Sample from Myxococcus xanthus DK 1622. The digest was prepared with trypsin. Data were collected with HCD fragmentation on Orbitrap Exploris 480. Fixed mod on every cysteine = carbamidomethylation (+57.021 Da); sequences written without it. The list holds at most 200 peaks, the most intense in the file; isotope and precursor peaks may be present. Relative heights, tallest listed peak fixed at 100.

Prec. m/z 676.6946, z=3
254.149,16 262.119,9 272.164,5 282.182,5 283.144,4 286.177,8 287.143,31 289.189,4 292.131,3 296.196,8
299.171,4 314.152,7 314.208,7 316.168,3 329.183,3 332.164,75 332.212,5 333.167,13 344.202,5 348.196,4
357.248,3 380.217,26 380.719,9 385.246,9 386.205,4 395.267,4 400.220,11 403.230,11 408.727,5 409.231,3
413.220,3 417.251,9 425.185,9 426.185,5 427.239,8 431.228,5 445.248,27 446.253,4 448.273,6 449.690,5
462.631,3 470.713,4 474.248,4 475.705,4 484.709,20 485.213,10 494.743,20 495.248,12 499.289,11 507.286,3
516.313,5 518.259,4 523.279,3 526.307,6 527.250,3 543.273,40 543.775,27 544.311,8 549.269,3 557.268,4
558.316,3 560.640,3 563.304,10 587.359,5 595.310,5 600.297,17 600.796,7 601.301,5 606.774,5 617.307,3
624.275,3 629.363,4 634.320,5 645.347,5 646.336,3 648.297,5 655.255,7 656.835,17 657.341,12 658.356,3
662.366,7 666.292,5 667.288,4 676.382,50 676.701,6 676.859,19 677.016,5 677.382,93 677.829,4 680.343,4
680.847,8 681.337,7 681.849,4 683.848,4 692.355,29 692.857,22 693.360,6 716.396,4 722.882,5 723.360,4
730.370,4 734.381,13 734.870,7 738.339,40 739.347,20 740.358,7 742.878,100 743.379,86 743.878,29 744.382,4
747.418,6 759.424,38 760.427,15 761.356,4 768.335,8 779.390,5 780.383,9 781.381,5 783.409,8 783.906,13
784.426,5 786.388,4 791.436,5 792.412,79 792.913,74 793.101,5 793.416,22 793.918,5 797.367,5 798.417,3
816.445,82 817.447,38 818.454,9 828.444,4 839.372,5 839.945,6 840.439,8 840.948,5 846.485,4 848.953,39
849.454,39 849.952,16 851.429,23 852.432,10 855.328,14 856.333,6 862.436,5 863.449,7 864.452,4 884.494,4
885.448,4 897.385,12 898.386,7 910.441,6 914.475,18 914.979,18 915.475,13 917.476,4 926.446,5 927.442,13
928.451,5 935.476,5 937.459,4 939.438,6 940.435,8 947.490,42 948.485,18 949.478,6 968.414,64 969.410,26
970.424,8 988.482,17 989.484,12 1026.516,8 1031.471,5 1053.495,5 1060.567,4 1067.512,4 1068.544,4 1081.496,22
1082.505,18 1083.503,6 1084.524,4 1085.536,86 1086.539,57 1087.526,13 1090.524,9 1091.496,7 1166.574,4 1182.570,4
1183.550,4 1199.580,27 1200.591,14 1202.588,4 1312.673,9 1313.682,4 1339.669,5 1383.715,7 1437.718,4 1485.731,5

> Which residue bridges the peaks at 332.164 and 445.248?
The match is leucine or isoleucine (L/I): gap 113.084, residue mass 113.084.

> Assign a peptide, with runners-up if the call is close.
1. SLMLVTALNPHIGYDNAAK, probability 90%

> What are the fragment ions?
{"742.878": "y14²⁺", "743.379": "y14²⁺ isotope", "1085.536": "y10", "792.412": "y15²⁺", "332.164": "b3", "792.913": "y15²⁺ isotope", "1086.539": "y10 isotope", "738.339": "y7", "543.273": "y10²⁺", "848.953": "y16²⁺", "849.454": "y16²⁺ isotope", "743.878": "y14²⁺ 2nd isotope", "692.355": "y13²⁺", "445.248": "b4", "1199.580": "y11", "543.775": "y10²⁺ isotope", "851.429": "y8", "793.416": "y15²⁺ 2nd isotope", "692.857": "y13²⁺ isotope", "739.347": "y7 isotope", "494.743": "y9²⁺", "914.475": "y17²⁺", "914.979": "y17²⁺ isotope", "988.482": "y9", "600.297": "y11²⁺", "656.835": "y12²⁺", "849.952": "y16²⁺ 2nd isotope", "1200.591": "y11 isotope", "915.475": "y17²⁺ 2nd isotope", "783.906": "y15-NH3²⁺", "333.167": "b3 isotope", "657.341": "y12²⁺ isotope", "495.248": "y9²⁺ isotope", "989.484": "y9 isotope", "403.230": "y4", "400.220": "internal TALN", "852.432": "y8 isotope", "417.251": "a4", "385.246": "internal LVTA", "1312.673": "y12", "783.409": "y15-H2O²⁺", "286.177": "internal TAL", "427.239": "b4-H2O", "544.311": "b5", "840.439": "y16-NH3²⁺", "296.196": "internal LVT-H2O", "600.796": "y11²⁺ isotope", "314.208": "internal LVT", "314.152": "b3-H2O", "839.945": "y16-H2O²⁺", "526.307": "b5-H2O", "693.360": "y13²⁺ 2nd isotope", "840.948": "y16-NH3²⁺ isotope", "601.301": "y11²⁺ 2nd isotope", "793.918": "y15²⁺ 3rd isotope", "344.202": "internal MLV", "1313.682": "y12 isotope", "518.259": "y5", "299.171": "internal ALN", "716.396": "b7", "386.205": "y4-NH3", "744.382": "y14²⁺ 3rd isotope", "446.253": "b4 isotope", "289.189": "y3"}
Another precursor seems to contribute: ICHDELEALMGPVDTSLK/3 at m/z 676.66, with y4 448.273, y5 563.304, b5 655.255, y7 759.424, b6 768.335, y8 816.445, y9 947.490, b8 968.414, y10 1060.567, b9 1081.496